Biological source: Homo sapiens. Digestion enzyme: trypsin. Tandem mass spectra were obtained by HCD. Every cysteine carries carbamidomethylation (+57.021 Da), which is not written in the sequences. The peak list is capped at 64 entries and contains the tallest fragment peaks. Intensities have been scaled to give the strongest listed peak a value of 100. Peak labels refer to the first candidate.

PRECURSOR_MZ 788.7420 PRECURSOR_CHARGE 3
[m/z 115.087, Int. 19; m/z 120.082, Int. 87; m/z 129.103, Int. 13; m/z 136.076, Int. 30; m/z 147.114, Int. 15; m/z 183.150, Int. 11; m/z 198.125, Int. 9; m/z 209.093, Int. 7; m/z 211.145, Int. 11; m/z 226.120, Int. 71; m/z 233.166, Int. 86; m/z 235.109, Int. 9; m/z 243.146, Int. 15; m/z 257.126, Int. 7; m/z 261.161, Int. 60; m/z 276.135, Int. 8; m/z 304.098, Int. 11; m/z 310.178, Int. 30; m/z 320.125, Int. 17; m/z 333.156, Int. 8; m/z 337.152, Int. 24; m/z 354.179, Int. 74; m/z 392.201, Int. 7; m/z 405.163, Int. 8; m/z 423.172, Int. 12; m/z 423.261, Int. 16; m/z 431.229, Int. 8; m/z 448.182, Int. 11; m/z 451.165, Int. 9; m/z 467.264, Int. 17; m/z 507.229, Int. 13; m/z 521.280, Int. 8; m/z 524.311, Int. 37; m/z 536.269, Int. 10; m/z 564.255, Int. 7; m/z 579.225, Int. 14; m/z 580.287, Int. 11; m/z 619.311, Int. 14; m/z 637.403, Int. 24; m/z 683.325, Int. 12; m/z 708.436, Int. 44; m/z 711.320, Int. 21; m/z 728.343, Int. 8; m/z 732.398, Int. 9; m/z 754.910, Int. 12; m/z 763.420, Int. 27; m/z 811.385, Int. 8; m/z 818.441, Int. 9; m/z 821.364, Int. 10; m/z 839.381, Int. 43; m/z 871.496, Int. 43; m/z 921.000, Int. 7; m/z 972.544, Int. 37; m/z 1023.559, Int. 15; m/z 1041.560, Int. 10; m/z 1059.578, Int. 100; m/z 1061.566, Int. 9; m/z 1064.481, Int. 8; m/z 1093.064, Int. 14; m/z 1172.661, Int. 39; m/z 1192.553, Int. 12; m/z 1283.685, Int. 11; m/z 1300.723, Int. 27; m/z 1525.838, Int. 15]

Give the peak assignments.
m/z 120.08: F immonium
m/z 129.10: y1-H2O
m/z 136.08: Y immonium
m/z 147.11: y1
m/z 198.13: internal-QP-CO
m/z 226.12: internal-QP
m/z 233.17: a2
m/z 235.11: internal-YA
m/z 257.13: internal-QQ
m/z 261.16: b2
m/z 276.14: internal-FQ
m/z 304.10: internal-MDG
m/z 310.18: y2
m/z 320.13: internal-DGF
m/z 333.16: internal-GFQ
m/z 354.18: internal-QPQ
m/z 392.20: b3
m/z 423.26: y3
m/z 448.18: internal-DGFQ
m/z 451.17: internal-MDGF
m/z 467.26: internal-PQQL
m/z 507.23: b4
m/z 524.31: y4
m/z 564.26: b5
m/z 683.33: a6
m/z 708.44: y6
m/z 711.32: b6
m/z 754.91: y13-NH3++
m/z 763.42: y13++
m/z 811.39: a7
m/z 818.44: y14-H2O++
m/z 821.36: b7-H2O
m/z 839.38: b7
m/z 871.50: y7
m/z 972.54: y8
m/z 1041.56: y9-H2O
m/z 1059.58: y9
m/z 1172.66: y10
m/z 1192.55: b10
m/z 1283.69: y11-NH3
m/z 1300.72: y11
m/z 1525.84: y13

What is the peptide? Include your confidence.
FLMDGFQPQQLSTYALTLYK (99%)

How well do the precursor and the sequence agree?
That is an error of +7.2 ppm, since the calculated m/z is 788.7363.